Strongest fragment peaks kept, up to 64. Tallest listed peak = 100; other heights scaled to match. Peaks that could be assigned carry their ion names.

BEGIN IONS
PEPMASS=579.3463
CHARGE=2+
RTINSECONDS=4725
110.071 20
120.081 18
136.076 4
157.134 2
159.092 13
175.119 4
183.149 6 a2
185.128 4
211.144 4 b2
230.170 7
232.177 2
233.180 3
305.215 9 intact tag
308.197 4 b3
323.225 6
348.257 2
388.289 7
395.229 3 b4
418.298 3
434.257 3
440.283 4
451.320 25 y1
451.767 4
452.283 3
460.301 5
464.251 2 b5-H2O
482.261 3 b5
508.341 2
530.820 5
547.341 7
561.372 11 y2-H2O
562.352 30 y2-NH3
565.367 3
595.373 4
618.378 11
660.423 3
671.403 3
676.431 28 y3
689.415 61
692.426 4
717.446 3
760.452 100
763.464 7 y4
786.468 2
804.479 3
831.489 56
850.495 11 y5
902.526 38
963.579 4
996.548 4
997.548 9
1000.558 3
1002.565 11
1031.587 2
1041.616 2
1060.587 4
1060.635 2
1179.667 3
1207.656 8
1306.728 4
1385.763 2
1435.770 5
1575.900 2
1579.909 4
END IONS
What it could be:
#1 LPPSSPQK[+304.2071] | high, 90%
#2 PLPSSPQK[+304.2071] | very low, 5%
Two adjacent residues could be the other way round.
Theoretical neutral mass: 1156.6777 Da
Mass error: +0.3 ppm
Share of listed intensity explained: 23%
Cleavages seen: 5 of 7
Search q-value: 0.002
Residues whose order the peaks leave open: L1-P2, P6-Q7

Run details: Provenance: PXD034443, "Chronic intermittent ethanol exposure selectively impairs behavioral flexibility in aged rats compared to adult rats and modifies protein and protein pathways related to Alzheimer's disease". The analysed material came from Rattus norvegicus. Sample conditions: material: hippocampus; time: young adult (8 weeks old at start); tmt mix: ethanol gavage and water gavage rats; fraction: 14. The proteins had been digested by trypsin. What were the spectra measured on? Q Exactive HF.